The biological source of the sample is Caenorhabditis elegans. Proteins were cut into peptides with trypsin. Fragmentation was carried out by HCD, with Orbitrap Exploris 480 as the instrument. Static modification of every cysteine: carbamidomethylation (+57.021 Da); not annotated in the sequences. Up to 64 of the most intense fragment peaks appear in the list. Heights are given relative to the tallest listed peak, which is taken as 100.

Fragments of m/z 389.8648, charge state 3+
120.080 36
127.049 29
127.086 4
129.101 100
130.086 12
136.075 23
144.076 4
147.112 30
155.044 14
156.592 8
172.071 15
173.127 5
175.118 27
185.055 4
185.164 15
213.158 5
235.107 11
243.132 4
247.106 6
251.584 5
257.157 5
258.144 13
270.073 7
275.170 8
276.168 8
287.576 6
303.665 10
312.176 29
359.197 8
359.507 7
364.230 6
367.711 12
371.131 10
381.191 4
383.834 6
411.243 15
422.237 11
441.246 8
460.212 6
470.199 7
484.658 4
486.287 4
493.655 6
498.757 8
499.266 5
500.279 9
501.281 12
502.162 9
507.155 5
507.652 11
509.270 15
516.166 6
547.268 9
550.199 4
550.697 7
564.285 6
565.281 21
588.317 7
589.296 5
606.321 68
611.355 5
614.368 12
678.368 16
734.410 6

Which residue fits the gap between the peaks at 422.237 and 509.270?
The peaks are 87.033 apart, matching serine (S) with residue mass 87.032.

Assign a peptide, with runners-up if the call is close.
GNDFKPSFQK (secure, 99%)

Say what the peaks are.
120.080 imm(F), 129.101 y1-H2O, 130.086 y1-NH3, 144.076 a2, 147.112 y1, 155.044 b2-NH3, 172.071 b2, 257.157 y2-H2O, 258.144 y2-NH3, 270.073 b3-NH3, 275.170 y2, 303.665 y5++, 359.197 y6-NH3++, 367.711 y6++, 422.237 y3, 441.246 y7++, 498.757 y8++, 509.270 y4, 547.268 y9-NH3++, 588.317 y5-H2O, 589.296 y5-NH3, 606.321 y5, 734.410 y6